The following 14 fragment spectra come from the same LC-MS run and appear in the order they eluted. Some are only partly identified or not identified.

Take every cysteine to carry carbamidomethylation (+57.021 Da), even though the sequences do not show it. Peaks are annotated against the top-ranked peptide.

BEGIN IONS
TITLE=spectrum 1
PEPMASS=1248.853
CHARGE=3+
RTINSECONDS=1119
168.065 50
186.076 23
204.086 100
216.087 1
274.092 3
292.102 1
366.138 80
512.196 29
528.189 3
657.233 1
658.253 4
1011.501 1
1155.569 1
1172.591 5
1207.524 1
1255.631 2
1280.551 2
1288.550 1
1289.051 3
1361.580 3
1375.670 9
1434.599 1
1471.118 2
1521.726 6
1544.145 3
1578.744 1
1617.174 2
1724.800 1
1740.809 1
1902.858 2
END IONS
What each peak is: nothing assigned
Peptide: unassigned

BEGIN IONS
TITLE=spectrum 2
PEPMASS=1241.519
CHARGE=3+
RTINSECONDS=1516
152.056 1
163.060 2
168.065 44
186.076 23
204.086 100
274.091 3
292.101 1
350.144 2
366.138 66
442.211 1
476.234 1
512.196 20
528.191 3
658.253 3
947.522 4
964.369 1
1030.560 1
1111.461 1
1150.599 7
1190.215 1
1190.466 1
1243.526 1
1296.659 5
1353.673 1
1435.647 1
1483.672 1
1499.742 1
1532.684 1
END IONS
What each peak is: nothing assigned
Peptide: none found

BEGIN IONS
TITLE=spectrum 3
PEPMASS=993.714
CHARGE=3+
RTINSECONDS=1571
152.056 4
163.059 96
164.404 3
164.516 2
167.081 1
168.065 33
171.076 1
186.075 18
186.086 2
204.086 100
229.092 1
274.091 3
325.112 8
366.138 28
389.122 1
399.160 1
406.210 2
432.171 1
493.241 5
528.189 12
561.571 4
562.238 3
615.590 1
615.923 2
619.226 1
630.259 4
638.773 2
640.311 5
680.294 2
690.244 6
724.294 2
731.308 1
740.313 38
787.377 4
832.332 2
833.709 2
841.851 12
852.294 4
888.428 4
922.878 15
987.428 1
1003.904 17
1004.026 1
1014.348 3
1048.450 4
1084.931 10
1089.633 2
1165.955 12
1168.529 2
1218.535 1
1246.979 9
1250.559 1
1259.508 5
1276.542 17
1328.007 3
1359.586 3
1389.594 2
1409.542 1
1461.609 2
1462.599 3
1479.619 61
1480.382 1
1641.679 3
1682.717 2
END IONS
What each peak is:
- 406.210: y3 +CVK
- 493.241: y4 +S
- 640.311: y5 +F
- 787.377: y6 +F
- 888.428: y7 +T
- 1048.450: y8 +C
- 229.092: b2 +NN
- 389.122: b3 +C
- 619.226: b5-H2O
- 1014.348: b8-NH3
- 168.065: HexNAc-2H2O oxonium
- 186.075: HexNAc-H2O oxonium
- 204.086: HexNAc oxonium
- 366.138: HexHexNAc oxonium
- 528.189: Hex2HexNAc oxonium
- 561.571: Y2^3+
- 615.590: Y3^3+
- 638.773: Y0^2+
- 740.313: Y1^2+
- 841.851: Y2^2+
- 922.878: Y3^2+
- 1003.904: Y4^2+
- 1084.931: Y5^2+
- 1276.542: Y0
- 1479.619: Y1
- 615.923: Y3^3+ 13C
Peptide: NNCTFFSCVK plus an N-glycan of composition HexNAc2Hex8 (+1702.581 Da), site not determined (confidence 0.90)

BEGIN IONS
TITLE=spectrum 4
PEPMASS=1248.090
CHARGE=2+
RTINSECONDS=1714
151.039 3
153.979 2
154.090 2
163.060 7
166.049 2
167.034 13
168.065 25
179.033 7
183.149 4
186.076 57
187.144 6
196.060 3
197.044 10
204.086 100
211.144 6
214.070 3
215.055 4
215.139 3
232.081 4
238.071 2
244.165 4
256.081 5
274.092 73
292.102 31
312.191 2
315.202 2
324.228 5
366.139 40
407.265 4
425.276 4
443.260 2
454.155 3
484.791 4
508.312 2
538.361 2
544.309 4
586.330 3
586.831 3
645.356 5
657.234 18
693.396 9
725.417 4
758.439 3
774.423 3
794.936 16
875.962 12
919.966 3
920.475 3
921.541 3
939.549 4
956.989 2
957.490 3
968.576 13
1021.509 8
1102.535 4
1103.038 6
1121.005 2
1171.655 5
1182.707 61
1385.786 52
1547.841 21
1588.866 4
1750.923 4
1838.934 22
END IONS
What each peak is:
- 244.165: y2 +PK
- 315.202: y3 +A
- 443.260: y4 +Q
- 544.309: y5 +T
- 645.356: y6 +T
- 758.439: y7 +L
- 968.576: y9 +PI
- 484.791: y9^2+
- 215.139: b2 +TL
- 312.191: b3 +P
- 425.276: b4 +I
- 538.361: b5 +L
- 939.549: b9
- 407.265: b4-H2O
- 921.541: b9-H2O
- 187.144: a2
- 168.065: HexNAc-2H2O oxonium
- 186.076: HexNAc-H2O oxonium
- 204.086: HexNAc oxonium
- 274.092: NeuAc-H2O oxonium
- 292.102: NeuAc oxonium
- 366.139: HexHexNAc oxonium
- 657.234: HexHexNAcNeuAc oxonium
- 693.396: Y1^2+
- 1182.707: Y0
- 1385.786: Y1
- 183.149: int LP-CO
- 211.144: int LP
- 324.228: int LPI
Peptide: TLPILTTQAPK + O-linked sugar of composition HexNAc2Hex2NeuAc2 (+1312.455 Da) (site open) (confidence 0.90)

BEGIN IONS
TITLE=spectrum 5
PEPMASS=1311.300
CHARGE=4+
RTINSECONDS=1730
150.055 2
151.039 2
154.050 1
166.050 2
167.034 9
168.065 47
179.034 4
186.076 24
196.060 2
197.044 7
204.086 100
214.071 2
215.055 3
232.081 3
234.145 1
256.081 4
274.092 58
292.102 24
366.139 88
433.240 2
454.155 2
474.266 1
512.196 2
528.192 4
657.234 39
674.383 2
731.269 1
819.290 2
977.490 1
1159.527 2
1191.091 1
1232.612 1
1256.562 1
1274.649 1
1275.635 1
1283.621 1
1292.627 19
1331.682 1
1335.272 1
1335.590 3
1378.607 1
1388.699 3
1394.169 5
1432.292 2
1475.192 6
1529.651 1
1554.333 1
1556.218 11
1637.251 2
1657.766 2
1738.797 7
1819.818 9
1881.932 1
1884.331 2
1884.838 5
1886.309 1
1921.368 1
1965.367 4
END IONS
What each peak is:
- 234.145: y2 +SK
- 433.240: y4 +AQ
- 674.383: y6 +LQ
- 977.490: y9 +TSD
- 1274.649: y12 +PSL
- 1331.682: y13 +G
- 1388.699: y14 +G
- 1881.932: y18
- 168.065: HexNAc-2H2O oxonium
- 186.076: HexNAc-H2O oxonium
- 204.086: HexNAc oxonium
- 274.092: NeuAc-H2O oxonium
- 292.102: NeuAc oxonium
- 366.139: HexHexNAc oxonium
- 528.192: Hex2HexNAc oxonium
- 657.234: HexHexNAcNeuAc oxonium
- 1191.091: Y0^2+
- 1292.627: Y1^2+
- 1394.169: Y2^2+
- 1475.192: Y3^2+
- 1556.218: Y4^2+
- 1637.251: Y5^2+
Peptide: NNATVHEQVGGPSLTSDLQAQSK with an N-glycan of about 2861 Da, composition not settled (confidence 0.90)

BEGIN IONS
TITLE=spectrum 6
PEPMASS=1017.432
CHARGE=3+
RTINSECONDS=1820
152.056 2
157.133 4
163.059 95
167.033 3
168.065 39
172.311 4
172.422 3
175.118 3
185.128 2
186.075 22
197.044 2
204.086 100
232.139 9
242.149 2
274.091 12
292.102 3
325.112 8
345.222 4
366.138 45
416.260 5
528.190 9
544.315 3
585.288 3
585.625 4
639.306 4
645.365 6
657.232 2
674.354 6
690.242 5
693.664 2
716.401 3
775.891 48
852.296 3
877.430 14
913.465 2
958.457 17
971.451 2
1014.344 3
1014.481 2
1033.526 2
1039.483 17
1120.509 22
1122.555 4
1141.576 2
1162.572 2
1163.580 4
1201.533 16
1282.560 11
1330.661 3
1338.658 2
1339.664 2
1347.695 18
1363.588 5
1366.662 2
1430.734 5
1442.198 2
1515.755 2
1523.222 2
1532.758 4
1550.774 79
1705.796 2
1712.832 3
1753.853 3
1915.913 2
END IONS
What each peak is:
- 175.118: y1 +R
- 232.139: y2 +G
- 345.222: y3 +L
- 416.260: y4 +A
- 544.315: y5 +Q
- 645.365: y6 +T
- 716.401: y7 +A
- 1163.580: y11
- 185.128: b2 +AL
- 242.149: b3 +G
- 157.133: a2
- 168.065: HexNAc-2H2O oxonium
- 186.075: HexNAc-H2O oxonium
- 204.086: HexNAc oxonium
- 366.138: HexHexNAc oxonium
- 528.190: Hex2HexNAc oxonium
- 585.288: Y2^3+
- 639.306: Y3^3+
- 674.354: Y0^2+
- 775.891: Y1^2+
- 877.430: Y2^2+
- 958.457: Y3^2+
- 1039.483: Y4^2+
- 1120.509: Y5^2+
- 1347.695: Y0
- 1550.774: Y1
- 1753.853: Y2
- 1915.913: Y3
- 585.625: Y2^3+ 13C
Peptide: ALGFENATQALGR carrying about 1703 Da of N-glycan of unsettled composition (confidence 0.90)

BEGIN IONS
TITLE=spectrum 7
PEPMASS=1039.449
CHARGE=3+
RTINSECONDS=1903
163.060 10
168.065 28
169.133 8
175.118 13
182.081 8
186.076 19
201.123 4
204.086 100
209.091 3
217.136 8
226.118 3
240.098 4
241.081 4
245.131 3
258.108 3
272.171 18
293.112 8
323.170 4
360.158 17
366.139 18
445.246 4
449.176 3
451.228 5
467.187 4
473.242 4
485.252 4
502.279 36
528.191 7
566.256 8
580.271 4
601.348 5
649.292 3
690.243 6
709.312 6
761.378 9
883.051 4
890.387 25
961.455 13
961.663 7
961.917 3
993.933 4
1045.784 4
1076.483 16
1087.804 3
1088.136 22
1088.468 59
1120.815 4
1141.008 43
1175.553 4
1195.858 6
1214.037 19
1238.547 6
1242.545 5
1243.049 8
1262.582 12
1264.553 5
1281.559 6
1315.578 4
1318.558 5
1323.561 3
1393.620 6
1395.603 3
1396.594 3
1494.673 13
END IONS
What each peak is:
- 175.118: y1 +R
- 502.279: y4 +PMV
- 601.348: y5 +V
- 761.378: y6 +C
- 961.455: y8 +AE
- 1076.483: y9 +D
- 1175.553: y10 +V
- 1262.582: y11 +S
- 1393.620: y12 +M
- 1494.673: y13 +T
- 485.252: y4-NH3
- 209.091: b2-H2O
- 467.187: b5-H2O
- 566.256: b6-H2O
- 168.065: HexNAc-2H2O oxonium
- 186.076: HexNAc-H2O oxonium
- 204.086: HexNAc oxonium
- 366.139: HexHexNAc oxonium
- 528.191: Hex2HexNAc oxonium
- 1141.008: Y1^2+
- 1214.037: Y1+Fuc^2+
- 1242.545: Y2^2+
- 1315.578: Y2+Fuc^2+
- 201.123: int VT
- 1243.049: Y2^2+ 13C
Peptide: EPGSNVTMSVDAECVPMVR plus an N-glycan near 1038 Da; its composition is open (confidence 0.90)

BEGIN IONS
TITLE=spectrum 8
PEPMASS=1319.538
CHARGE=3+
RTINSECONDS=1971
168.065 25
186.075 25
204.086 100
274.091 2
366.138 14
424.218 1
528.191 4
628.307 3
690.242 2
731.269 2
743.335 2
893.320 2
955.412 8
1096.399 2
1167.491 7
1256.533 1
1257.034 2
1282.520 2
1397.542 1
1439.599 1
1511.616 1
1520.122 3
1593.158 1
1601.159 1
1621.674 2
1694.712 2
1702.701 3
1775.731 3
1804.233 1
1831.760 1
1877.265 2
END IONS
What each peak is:
- 424.218: y3 +NYK
- 628.307: y5 +GF
- 743.335: y6 +D
- 955.412: y8 +PD
- 1167.491: y10 +PD
- 1282.520: y11 +D
- 1397.542: y12 +D
- 1831.760: y16
- 168.065: HexNAc-2H2O oxonium
- 186.075: HexNAc-H2O oxonium
- 204.086: HexNAc oxonium
- 366.138: HexHexNAc oxonium
- 528.191: Hex2HexNAc oxonium
- 1256.533: Y1^2+
- 1520.122: Y4^2+
- 1601.159: Y5^2+
- 1257.034: Y1^2+ 13C
Peptide: NVTYGTYLDDPDPDDGFNYK with an N-glycan of about 1648 Da, composition not settled (confidence 0.90)

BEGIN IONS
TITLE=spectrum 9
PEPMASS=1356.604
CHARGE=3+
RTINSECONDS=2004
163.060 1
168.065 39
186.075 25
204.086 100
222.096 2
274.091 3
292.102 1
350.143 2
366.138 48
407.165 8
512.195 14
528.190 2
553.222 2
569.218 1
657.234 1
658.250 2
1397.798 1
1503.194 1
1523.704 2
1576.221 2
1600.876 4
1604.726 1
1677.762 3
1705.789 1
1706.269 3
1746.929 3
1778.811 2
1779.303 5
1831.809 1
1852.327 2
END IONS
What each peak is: nothing assigned
Peptide: unknown

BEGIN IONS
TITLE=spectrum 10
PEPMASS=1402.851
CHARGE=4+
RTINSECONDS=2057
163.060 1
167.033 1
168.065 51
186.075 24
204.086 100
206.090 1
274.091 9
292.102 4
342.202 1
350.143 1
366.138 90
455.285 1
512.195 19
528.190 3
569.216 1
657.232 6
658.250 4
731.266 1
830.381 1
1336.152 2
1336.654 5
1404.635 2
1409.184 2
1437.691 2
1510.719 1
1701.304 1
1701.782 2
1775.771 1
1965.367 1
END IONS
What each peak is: nothing assigned
Peptide: no reliable match

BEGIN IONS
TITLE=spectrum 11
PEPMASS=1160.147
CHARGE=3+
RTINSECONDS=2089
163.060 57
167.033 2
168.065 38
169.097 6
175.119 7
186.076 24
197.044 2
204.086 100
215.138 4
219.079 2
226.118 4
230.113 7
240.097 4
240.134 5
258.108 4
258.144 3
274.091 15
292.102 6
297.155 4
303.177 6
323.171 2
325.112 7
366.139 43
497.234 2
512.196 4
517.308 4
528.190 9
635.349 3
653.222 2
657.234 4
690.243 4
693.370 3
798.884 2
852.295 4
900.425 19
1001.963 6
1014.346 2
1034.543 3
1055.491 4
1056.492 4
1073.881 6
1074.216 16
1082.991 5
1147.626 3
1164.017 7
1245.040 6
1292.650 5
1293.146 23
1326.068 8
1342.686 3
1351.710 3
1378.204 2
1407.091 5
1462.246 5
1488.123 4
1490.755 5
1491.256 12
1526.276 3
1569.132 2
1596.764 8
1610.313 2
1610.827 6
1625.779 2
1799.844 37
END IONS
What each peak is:
- 175.119: y1 +R
- 303.177: y2 +Q
- 517.308: y4 +TI
- 653.222: b6
- 219.079: a2
- 168.065: HexNAc-2H2O oxonium
- 186.076: HexNAc-H2O oxonium
- 204.086: HexNAc oxonium
- 274.091: NeuAc-H2O oxonium
- 292.102: NeuAc oxonium
- 366.139: HexHexNAc oxonium
- 512.196: HexHexNAcFuc oxonium
- 528.190: Hex2HexNAc oxonium
- 657.234: HexHexNAcNeuAc oxonium
- 798.884: Y0^2+
- 900.425: Y1^2+
- 1001.963: Y2^2+
- 1082.991: Y3^2+
- 1164.017: Y4^2+
- 1245.040: Y5^2+
- 1596.764: Y0
- 1799.844: Y1
- 215.138: int LT
Peptide: DMSDGFISNLTIQR with an N-glycan of about 1882 Da, composition not settled (confidence 0.90)

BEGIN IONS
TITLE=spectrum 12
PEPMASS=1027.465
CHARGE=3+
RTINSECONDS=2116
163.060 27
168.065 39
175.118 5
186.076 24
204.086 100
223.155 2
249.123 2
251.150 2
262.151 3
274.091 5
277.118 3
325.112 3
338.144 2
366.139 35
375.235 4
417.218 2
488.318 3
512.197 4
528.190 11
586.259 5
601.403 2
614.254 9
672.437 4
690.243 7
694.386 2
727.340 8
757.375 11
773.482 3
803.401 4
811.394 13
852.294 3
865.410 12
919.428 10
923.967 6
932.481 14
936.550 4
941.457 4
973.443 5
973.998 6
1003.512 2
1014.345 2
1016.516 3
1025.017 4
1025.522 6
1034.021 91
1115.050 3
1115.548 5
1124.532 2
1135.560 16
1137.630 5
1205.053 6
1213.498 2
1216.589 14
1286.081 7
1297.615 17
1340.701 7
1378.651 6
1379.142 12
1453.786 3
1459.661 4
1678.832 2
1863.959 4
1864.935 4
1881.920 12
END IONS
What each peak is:
- 175.118: y1 +R
- 262.151: y2 +S
- 375.235: y3 +L
- 488.318: y4 +L
- 601.403: y5 +L
- 672.437: y6 +A
- 773.482: y7 +T
- 936.550: y8 +Y
- 1137.630: y10 +SN
- 694.386: y12^2+ +HI
- 277.118: b2 +FE
- 614.254: b5 +AEH
- 727.340: b6 +I
- 249.123: a2
- 586.259: a5
- 168.065: HexNAc-2H2O oxonium
- 186.076: HexNAc-H2O oxonium
- 204.086: HexNAc oxonium
- 366.139: HexHexNAc oxonium
- 528.190: Hex2HexNAc oxonium
- 757.375: Y2^3+
- 811.394: Y3^3+
- 865.410: Y4^3+
- 919.428: Y5^3+
- 932.481: Y0^2+
- 1034.021: Y1^2+
- 1135.560: Y2^2+
- 1216.589: Y3^2+
- 1297.615: Y4^2+
- 1378.651: Y5^2+
- 1863.959: Y0
- 223.155: int HI-CO
- 251.150: int HI
- 338.144: int AEH
- 1379.142: Y5^2+ 13C
Peptide: FEAEHISNYTALLLSR carrying about 1216 Da of N-glycan of unsettled composition (confidence 0.90)

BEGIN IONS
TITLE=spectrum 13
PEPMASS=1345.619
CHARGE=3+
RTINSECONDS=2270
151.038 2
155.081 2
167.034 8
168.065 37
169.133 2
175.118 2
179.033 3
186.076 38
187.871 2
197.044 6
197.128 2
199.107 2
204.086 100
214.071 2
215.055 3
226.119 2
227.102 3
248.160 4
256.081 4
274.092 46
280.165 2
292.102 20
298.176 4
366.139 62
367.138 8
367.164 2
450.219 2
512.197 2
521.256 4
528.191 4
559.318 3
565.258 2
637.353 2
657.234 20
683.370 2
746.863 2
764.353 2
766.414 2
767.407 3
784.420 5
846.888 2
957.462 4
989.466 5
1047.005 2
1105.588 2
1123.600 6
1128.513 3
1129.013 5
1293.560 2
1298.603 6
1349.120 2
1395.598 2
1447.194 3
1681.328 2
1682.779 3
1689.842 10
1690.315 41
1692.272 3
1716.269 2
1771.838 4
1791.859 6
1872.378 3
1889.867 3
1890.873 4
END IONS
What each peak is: nothing assigned
Peptide: unknown

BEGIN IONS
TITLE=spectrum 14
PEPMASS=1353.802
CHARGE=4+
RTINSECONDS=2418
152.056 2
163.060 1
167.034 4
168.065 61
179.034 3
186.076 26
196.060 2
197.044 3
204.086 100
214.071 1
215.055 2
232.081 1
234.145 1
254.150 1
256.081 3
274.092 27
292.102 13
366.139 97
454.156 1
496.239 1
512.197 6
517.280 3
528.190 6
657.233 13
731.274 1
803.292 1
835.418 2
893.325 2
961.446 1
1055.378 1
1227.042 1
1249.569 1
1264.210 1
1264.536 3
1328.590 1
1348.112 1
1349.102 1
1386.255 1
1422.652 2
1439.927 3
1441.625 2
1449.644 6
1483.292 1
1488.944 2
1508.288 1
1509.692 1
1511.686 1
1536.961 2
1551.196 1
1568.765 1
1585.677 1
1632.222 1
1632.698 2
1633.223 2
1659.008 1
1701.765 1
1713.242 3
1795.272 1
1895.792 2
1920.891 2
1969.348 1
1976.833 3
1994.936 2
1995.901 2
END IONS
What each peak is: nothing assigned
Peptide: no peptide assigned

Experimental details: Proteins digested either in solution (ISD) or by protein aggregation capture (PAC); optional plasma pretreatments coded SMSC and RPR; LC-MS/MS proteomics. Digestion protease: trypsin. Fragment ions were generated by HCD.